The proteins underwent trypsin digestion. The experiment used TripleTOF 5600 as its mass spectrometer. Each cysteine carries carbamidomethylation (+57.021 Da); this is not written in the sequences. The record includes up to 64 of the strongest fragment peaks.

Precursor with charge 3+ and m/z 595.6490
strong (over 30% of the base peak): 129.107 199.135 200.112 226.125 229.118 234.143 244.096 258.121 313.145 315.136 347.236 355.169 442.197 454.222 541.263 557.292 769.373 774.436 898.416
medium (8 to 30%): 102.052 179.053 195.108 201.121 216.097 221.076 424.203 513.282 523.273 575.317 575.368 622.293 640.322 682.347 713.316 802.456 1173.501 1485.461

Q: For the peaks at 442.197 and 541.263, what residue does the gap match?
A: Peak-to-peak difference 99.066; matches valine (V), residue mass 99.068.

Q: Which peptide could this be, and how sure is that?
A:
- SPQEVVEELAQDILSK (98%)

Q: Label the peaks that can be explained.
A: {"234.14": "y2", "774.44": "y7", "313.15": "b3", "442.20": "b4", "541.26": "b5", "640.32": "b6", "769.37": "b7", "898.42": "b8"}

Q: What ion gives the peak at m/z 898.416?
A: The peak at m/z 898.416 is assigned to b8, which represents the first 8 residues (SPQEVVEE), charge 1+.

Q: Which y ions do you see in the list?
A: y2 and y7.